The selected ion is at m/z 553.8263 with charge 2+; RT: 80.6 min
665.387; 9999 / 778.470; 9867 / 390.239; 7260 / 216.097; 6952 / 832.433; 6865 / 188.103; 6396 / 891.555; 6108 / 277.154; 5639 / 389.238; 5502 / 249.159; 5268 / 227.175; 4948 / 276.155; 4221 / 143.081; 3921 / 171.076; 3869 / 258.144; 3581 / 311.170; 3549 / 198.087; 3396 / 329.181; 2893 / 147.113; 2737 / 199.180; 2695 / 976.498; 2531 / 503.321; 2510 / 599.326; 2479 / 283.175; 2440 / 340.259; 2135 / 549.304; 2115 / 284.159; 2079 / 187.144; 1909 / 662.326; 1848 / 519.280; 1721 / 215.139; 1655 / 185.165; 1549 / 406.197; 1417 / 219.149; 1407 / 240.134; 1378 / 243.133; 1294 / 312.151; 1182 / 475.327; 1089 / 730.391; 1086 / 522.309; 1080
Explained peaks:
y1 147.11
internal TL-CO 187.14
a2 188.10
b2-H2O 198.09
internal LI-CO 199.18
internal TL 215.14
b2 216.10
internal LI 227.18
internal LE 243.13
internal IY-CO 249.16
y2-H2O 258.14
y2 276.16
internal IY 277.15
b3-H2O 311.17
b3-NH3 312.15
b3 329.18
internal LII 340.26
y3 389.24
internal IIY 390.24
internal YLE 406.20
internal LIIY 503.32
internal IYLE 519.28
y5 665.39
y6 778.47
y7 891.56
Plausible peptides:
- NTLIIYLEK - firm
Modified residues: none | Elemental formula: C52H87N11O15 | Share of listed intensity explained: 75% | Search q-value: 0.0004 | Protein match: Complement C3 (C3, P01026) | Position in protein: 1442-1450

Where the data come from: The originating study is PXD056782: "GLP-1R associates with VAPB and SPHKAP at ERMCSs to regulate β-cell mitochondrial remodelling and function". Organism: Rattus norvegicus. Recorded for this sample: material: beta cell line (insulinoma cells); extract: anti-FLAG co-immunoprecipitate, on-bead tryptic digest. Proteolysis was carried out with trypsin. For these measurements the instrument was Q Exactive and fragmentation was done by HCD.